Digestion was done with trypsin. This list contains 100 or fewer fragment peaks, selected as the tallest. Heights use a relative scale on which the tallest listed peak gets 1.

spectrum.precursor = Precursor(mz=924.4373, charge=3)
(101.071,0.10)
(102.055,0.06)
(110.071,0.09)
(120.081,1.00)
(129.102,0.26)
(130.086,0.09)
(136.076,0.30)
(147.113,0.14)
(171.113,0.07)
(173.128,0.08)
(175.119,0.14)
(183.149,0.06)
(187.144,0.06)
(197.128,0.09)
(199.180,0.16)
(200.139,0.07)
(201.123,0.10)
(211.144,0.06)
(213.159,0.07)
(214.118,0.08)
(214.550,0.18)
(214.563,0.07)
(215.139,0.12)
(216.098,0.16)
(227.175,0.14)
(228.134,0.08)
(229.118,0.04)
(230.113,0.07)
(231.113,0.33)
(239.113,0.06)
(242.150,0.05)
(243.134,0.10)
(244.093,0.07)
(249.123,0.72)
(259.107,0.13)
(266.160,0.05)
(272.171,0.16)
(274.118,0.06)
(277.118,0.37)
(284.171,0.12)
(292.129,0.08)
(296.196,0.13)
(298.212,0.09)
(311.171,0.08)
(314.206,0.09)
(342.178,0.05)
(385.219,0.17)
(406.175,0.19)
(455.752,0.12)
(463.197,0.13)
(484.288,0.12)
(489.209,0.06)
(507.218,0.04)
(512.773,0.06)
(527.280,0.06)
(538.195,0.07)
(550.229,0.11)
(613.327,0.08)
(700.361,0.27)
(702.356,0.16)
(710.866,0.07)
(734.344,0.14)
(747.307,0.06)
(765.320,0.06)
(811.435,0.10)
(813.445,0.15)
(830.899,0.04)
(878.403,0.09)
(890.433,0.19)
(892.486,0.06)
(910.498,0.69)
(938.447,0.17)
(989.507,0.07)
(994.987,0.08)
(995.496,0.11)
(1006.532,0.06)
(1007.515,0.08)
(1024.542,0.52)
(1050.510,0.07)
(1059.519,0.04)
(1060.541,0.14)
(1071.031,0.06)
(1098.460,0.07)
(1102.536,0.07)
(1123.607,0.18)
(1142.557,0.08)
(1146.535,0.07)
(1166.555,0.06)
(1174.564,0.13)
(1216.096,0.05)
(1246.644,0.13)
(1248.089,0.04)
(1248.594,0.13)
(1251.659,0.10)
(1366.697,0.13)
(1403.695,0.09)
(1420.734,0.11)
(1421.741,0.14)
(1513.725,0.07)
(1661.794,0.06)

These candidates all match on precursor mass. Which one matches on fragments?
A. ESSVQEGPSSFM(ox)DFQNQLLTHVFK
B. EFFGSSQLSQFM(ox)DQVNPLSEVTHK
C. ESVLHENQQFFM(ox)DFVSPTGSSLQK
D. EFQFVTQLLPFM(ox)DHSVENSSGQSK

B, that is, EFFGSSQLSQFM(ox)DQVNPLSEVTHK. b and y ions that find a matching peak: 2 for A, 22 for B, 1 for C and 3 for D.

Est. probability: 99%
Peak labels: 120.081 is imm F, 249.123 is a2, 910.498 is y8, 1024.542 is y9, 277.118 is b2, 700.361 is y6, 129.102 is y1-H2O, 406.175 is b3-H2O, 1123.607 is y10, 385.219 is y3, 938.447 is y16^2, 216.098 is int SQ, 813.445 is y7, 147.113 is y1, 1174.564 is y21^2, 463.197 is b4-H2O, 1366.697 is y12, 259.107 is b2-H2O, 284.171 is y2, 455.752 is y8^2, 484.288 is y4, 550.229 is b5-H2O, 995.496 is y17^2+i, 201.123 is int LS, 101.071 is imm Q, 1251.659 is y11, 130.086 is y1-NH3, 110.071 is imm H, 878.403 is b8-H2O, 311.171 is int VNP, 613.327 is y5, 1007.515 is y9-NH3, 1142.557 is y21-CH4SO^2, 173.128 is int LS-CO, 292.129 is int FGS, 214.118 is int VN, 994.987 is y17^2, 228.134 is int QV, 1102.536 is y19^2, 538.195 is int QFM(ox)D, 244.093 is int DQ, 200.139 is int QV-CO, 1513.725 is y13, 1050.510 is y18-NH3^2, 239.113 is int TH, 892.486 is y8-H2O, 1006.532 is y9-H2O, 274.118 is int FGS-H2O, 211.144 is int PL, 512.773 is y9^2, 765.320 is b7-H2O, 183.149 is int PL-CO, 102.055 is a1, 266.160 is y2-H2O, 242.150 is int QL, 1216.096 is y22-CH4SO^2, 342.178 is int QVN, 830.899 is y14^2, 229.118 is int EV, 1248.089 is y22^2